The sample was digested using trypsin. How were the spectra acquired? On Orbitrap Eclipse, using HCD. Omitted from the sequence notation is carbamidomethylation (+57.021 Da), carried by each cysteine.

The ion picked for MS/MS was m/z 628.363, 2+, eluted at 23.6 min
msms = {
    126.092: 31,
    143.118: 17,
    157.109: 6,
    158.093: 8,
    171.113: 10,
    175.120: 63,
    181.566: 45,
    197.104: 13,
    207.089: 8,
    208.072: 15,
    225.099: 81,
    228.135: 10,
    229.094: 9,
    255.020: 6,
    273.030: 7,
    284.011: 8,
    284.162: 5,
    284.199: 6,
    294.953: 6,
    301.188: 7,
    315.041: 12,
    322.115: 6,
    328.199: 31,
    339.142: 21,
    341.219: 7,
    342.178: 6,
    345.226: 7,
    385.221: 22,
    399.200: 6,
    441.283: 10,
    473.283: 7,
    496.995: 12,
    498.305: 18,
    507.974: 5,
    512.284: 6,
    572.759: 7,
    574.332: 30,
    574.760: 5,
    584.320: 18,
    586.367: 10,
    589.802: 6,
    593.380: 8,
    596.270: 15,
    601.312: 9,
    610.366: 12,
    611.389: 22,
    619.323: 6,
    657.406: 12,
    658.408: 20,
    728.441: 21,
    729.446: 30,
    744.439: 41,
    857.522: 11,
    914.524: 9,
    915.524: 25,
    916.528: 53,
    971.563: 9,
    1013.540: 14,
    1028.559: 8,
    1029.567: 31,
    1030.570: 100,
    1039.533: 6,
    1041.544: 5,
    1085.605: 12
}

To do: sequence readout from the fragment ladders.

Precursor: m/z 628.363; charge: 2+; neutral mass: 1254.711 Da.

y ladder (C-terminus first), start = water + proton (19.018):
y1 175.120: +156.102 = R
y? 345.226: +170.106 = tentatively A + V, or G + L/I, order unknown
y? 473.283: +128.057 = Q
y? 574.332: +101.049 = T
y? 744.439: +170.107 = tentatively A + V, or G + L/I, order unknown
y? 857.522: +113.083 = L/I
y? 971.563: +114.041 = N
y? 1085.605: +114.042 = N
The whole peptide (MH+) lies 170.11 above the last y ion, matching tentatively A + V, or G + L/I, order unknown

The b-ion series, read from the N-terminus, with a start of 1.007 (one proton):
b2 171.113: +170.106 = tentatively A + V, or G + L/I, order unknown
b4 399.200: +228.087 = tentatively M + P, or N + N, order unknown
b5 512.284: +113.084 = L/I

Reading, N- to C-terminus: [gap 170.106]NNL[gap 170.107]TQ[gap 170.106]R (unresolved stretches are given as masses). L is written for L/I.

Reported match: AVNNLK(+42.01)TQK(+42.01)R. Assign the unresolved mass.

Gap 170.106 -> AV (170.106)
Gap 170.107 -> K(+42.01) (170.106)
Gap 170.106 -> K(+42.01) (170.106)
Peptide mass: 1254.704 Da (calculated).

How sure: 90%
Peak identities: 175.120 y1, 744.439 y5, 126.092 immonium K(ac)-NH3, 328.199 y2-NH3, 574.332 y4, 143.118 a2, 1085.605 y8, 857.522 y6, 171.113 b2, 971.563 y7, 158.093 y1-NH3, 345.226 y2, 473.283 y3, 157.109 y1-H2O, 399.200 b4, 512.284 b5, 342.178 int(NNL)